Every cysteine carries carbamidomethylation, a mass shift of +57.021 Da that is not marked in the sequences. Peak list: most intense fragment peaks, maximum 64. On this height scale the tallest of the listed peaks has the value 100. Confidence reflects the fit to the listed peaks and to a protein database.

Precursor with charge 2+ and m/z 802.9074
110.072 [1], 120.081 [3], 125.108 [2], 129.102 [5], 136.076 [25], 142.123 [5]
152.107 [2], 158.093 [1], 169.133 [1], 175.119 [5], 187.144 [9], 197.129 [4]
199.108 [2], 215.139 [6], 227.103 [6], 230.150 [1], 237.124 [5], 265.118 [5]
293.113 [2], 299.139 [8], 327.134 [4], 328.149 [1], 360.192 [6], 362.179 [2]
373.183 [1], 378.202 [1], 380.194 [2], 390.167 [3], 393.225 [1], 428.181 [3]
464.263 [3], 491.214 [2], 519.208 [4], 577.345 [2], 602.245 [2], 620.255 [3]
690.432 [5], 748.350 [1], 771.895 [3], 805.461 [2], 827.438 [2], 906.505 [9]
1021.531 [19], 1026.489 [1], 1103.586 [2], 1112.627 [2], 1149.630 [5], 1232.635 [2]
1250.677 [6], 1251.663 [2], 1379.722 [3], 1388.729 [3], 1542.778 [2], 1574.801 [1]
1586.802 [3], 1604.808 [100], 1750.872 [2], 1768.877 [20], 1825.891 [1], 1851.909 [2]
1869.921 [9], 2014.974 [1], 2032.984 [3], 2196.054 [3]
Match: SEREYLTFLSGFR
Probability correct: 0.90
Mods: none; Chemical formula: C73H109N19O22; Calculated monoisotopic mass: 1603.7995 Da; Precursor mass error: +0.5 ppm; Cleavages seen: 6 of 12; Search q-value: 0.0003; Source protein: PsbP C-terminal domain-containing protein (LOC100843794, I1I8E7); Protein's organism: Brachypodium distachyon
Interpreted peaks:
p 1604.808
immonium Y 136.076
y1 175.119
y11 1388.729
immonium F 120.081
y7 827.438
y10 1232.635
y3-17 362.179
y9 1103.586
y1-17 158.093
b3 373.183
b8 1026.489

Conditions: The sample derives from Brachypodium distachyon. Recorded for this sample: material: leaf; health: healthy; extract: co-immunoprecipitation eluate, in-gel trypsin digest. Cleaved with trypsin. Spectra from Q Exactive HF. Fragment m/z values are singly charged equivalents where a charge could be assigned, and as recorded otherwise.